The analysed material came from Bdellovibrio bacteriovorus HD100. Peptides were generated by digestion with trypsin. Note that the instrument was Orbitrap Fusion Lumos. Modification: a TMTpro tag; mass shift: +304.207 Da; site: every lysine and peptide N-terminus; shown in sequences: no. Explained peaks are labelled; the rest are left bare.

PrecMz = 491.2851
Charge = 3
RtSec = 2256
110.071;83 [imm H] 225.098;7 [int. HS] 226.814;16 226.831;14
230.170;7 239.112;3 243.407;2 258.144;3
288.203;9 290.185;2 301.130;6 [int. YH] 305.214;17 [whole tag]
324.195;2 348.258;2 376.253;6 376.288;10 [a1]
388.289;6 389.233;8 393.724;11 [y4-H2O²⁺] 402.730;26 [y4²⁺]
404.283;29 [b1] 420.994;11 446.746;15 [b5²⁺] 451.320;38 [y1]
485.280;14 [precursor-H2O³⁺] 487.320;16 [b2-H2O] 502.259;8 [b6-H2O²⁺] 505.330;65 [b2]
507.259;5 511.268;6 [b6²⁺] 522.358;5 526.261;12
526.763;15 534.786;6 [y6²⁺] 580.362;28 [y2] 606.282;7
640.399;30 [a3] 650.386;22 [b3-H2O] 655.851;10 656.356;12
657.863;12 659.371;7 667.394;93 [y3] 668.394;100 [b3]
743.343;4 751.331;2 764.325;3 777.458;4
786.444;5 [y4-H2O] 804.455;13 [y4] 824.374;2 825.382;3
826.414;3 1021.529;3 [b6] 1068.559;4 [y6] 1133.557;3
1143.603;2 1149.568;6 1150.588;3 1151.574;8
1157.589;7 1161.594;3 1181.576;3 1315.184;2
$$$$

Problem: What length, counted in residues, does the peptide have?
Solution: It contains 7 residues.

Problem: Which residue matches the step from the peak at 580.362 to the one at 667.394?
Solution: They sit 87.032 apart, and that matches serine (S) (residue mass 87.032).

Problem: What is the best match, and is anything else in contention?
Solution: VTYHSEK [0.99]

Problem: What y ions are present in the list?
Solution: y1, y2, y3, y4 and y6.

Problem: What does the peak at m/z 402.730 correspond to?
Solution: Assignment for m/z 402.730: y4²⁺, i.e. the last 4 residues (HSEK), charge 2+.

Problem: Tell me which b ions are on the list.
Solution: b1, b2, b3, b5 and b6.

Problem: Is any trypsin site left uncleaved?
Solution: No missed cleavages.